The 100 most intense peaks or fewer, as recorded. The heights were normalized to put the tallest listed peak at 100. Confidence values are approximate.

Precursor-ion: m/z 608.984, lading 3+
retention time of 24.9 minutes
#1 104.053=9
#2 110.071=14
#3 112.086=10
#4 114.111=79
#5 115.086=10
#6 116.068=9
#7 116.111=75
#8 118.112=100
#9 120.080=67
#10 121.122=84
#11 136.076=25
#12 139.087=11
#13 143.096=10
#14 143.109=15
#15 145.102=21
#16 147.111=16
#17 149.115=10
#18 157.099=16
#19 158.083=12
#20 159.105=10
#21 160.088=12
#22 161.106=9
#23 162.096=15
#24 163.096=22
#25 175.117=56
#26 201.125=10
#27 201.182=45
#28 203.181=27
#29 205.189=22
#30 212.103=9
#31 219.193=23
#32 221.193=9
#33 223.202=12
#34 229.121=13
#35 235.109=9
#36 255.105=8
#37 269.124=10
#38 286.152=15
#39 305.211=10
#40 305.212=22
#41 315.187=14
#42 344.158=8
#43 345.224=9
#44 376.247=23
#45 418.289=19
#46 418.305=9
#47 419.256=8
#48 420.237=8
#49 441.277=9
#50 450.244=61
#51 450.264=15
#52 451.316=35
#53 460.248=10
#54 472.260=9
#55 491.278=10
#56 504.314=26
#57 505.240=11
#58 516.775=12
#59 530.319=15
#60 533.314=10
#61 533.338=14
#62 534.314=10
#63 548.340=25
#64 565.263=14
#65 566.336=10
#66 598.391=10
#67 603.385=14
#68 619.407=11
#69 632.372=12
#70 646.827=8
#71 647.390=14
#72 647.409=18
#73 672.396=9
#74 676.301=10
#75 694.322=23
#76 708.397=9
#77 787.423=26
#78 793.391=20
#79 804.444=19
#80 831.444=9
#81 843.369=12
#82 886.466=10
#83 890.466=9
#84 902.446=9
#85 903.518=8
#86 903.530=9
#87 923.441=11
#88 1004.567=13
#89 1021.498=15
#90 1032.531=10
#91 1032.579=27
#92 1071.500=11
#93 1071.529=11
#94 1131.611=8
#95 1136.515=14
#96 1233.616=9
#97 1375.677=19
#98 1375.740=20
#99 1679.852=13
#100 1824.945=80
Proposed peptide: (+304.21)-LDRDVEVEDFQR - very strong
Modified residues: an iTRAQ 8-plex tag on the N-terminus
Chemical formula: C71[13C]7H125N22[15N]O27
Monoisotopic mass: 1823.9320 Da
Explained intensity: 40%
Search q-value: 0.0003
Species: Felis catus
Observed mass: 1823.930 Da
Order not shown by the fragments: F10-Q11
Peaks accounted for:
m/z 118.112: reporter
m/z 121.122: reporter
m/z 114.111: reporter
m/z 116.111: reporter
m/z 450.244: y3+
m/z 175.117: y1+
m/z 1032.579: b6+
m/z 787.423: b4-NH3+
m/z 694.322: y5+
m/z 793.391: y6+
m/z 804.444: b4+
m/z 418.289: b1+
m/z 1375.677: b9+
m/z 286.152: y2-NH3+
m/z 1021.498: y8+
m/z 1136.515: y9+
m/z 565.263: y4+
m/z 516.775: b6++
m/z 305.211: whole tag
m/z 112.086: R-NH3 immonium
m/z 533.314: b2+
m/z 676.301: y5-H2O+
m/z 672.396: b3-NH3+
m/z 646.827: y10++
m/z 903.518: b5+
m/z 1131.611: b7+

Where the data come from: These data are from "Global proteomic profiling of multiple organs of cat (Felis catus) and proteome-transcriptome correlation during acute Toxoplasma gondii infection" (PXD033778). Organism of origin: Felis catus. Experimental condition: time: 7 days post-infection. Enzymatic digestion was performed using trypsin. Recorded on TripleTOF 5600.